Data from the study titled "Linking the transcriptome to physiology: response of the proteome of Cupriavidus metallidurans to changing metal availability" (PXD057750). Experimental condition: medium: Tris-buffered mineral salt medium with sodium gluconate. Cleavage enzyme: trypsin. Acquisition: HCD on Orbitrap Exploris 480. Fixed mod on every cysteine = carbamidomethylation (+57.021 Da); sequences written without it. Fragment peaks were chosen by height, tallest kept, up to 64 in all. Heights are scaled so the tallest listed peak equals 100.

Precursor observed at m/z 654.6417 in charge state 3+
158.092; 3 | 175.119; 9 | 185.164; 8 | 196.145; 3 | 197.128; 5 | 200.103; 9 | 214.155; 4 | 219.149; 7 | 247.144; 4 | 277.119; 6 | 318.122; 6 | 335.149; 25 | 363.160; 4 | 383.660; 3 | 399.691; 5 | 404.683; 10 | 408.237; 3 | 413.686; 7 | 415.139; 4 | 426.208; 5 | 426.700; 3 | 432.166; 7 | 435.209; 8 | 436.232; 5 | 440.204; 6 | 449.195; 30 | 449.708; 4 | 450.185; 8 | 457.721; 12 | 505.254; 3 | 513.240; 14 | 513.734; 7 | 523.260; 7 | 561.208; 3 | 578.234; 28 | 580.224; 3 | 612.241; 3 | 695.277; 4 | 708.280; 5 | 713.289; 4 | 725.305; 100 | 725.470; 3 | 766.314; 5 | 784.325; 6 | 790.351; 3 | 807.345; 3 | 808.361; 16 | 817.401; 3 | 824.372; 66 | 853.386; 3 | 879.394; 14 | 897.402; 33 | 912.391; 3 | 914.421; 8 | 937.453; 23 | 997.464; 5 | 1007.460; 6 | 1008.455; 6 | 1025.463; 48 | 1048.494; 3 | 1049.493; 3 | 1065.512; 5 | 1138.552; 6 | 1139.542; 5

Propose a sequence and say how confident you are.
LGQHSSDTAQIVFENCR 0.99

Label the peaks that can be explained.
158.092 [y1-NH3], 175.119 [y1], 200.103 [internal AQ], 219.149 [internal VF-CO], 247.144 [internal VF], 277.119 [internal FE], 318.122 [y2-NH3], 335.149 [y2], 363.160 [b7^2], 404.683 [b8-H2O^2], 408.237 [a4], 413.686 [b8^2], 432.166 [y3-NH3], 436.232 [b4], 440.204 [b9-H2O^2], 449.195 [y3], 505.254 [b5-H2O], 513.240 [b10^2], 523.260 [b5], 561.208 [y4-NH3], 578.234 [y4], 708.280 [y5-NH3], 725.305 [y5], 807.345 [y6-NH3], 808.361 [b8-H2O], 824.372 [y6], 879.394 [b9-H2O], 897.402 [b9], 937.453 [y7], 997.464 [a10], 1007.460 [b10-H2O], 1008.455 [b10-NH3], 1025.463 [b10], 1048.494 [y8-NH3], 1049.493 [y8-NH3 iso1], 1065.512 [y8], 1138.552 [b11]

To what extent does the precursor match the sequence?
Theoretical m/z = 654.6427, thus error = -1.5 ppm.

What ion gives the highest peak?
You are looking at y5 at m/z 725.305, which corresponds to the last 5 residues (FENCR), charge 1+.

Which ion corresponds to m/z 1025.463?
The ion observed at m/z 1025.463 is b10. It represents the first 10 residues (LGQHSSDTAQ), charge 1+.

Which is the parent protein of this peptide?
3-sulfinopropanoyl-CoA desulfinase (Rmet_0108, Q1LS82), residues 200 to 216.